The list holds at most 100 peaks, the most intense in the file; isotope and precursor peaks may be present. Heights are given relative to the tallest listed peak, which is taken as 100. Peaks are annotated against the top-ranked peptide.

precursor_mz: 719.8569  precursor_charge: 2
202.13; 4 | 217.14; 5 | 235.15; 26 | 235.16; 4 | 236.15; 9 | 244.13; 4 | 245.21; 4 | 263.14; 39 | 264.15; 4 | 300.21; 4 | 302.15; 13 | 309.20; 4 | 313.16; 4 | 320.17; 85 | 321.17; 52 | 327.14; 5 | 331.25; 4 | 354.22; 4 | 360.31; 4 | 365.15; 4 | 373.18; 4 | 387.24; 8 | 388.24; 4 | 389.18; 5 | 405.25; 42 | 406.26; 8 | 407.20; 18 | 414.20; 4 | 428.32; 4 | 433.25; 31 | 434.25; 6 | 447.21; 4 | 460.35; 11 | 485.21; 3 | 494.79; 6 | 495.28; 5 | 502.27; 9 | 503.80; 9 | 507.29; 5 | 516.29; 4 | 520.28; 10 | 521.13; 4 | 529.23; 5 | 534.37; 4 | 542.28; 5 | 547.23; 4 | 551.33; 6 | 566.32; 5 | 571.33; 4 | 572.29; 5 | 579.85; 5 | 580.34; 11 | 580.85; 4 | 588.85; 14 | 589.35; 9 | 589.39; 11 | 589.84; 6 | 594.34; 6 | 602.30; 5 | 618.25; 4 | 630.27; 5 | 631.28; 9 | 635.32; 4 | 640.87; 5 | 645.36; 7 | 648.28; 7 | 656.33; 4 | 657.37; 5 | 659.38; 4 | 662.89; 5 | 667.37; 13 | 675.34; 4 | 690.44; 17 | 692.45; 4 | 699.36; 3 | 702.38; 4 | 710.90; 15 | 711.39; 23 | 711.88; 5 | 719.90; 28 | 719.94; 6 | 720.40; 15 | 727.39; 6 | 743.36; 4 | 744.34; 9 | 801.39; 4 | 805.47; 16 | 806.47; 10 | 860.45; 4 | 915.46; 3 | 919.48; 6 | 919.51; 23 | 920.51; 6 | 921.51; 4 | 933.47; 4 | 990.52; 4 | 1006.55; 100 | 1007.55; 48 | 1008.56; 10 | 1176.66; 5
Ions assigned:
a2: 235.15
b2-H2O: 245.21
b2: 263.14
b3-H2O: 302.15
b3: 320.17
a4: 405.25
b4: 433.25
b4 iso1: 434.25
y4: 460.35
b5-H2O: 502.27
y9²⁺: 503.80
b5: 520.28
b5 iso1: 521.13
y11²⁺: 588.85
y5: 589.39
y6: 690.44
precursor-H2O²⁺: 710.90
y7: 805.47
y7 iso1: 806.47
y8: 919.51
y8 iso1: 920.51
y9: 1006.55
y9 iso1: 1007.55
y11: 1176.66
Putative peptide: DFGISNDTETIVK (confident, 99%)
Mods: none
Formula: C62H99N15O24
Share of listed intensity explained: 52%
Cleavages seen: 8 of 12
Organism: Saccharomyces cerevisiae
Neutral mass: 1437.699 Da
Stretches of unproven order: D1-F2, T10-K13

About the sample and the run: Material from Saccharomyces cerevisiae was analysed. Vacuoles isolated from stationary-phase yeast cells; label-free LC-MS/MS acquired on Orbitrap Eclipse and timsTOF Pro for cross-validation. Conditions of this sample: strain: BY4741; material: isolated vacuoles; genotype: wild type; time: stationary phase. Protein digestion was performed with trypsin. Expect fragment mass errors of up to 0.5 m/z.